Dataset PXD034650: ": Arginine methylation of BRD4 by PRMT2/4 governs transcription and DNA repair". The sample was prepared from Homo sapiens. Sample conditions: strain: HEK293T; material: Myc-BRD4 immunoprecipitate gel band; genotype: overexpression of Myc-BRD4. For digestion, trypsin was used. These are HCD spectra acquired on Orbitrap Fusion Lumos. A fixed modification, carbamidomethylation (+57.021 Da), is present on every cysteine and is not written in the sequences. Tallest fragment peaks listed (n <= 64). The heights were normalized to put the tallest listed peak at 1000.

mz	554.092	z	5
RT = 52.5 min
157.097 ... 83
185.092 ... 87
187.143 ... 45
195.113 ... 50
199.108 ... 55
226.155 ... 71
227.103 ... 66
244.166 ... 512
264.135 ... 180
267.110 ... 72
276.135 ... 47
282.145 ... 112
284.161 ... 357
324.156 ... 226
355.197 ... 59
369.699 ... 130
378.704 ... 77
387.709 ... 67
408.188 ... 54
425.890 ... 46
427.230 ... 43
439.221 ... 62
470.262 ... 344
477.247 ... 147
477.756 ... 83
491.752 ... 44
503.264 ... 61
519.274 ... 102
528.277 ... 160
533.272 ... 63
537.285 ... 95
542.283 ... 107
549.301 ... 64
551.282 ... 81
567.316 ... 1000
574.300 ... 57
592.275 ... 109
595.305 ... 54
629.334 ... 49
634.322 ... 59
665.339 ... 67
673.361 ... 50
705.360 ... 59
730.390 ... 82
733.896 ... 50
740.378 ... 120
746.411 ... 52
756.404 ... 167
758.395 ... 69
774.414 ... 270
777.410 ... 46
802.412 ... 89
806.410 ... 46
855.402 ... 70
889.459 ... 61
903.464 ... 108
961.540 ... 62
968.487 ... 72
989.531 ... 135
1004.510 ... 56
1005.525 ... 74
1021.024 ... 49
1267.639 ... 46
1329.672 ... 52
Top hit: none found
Measured neutral mass: 2765.424 Da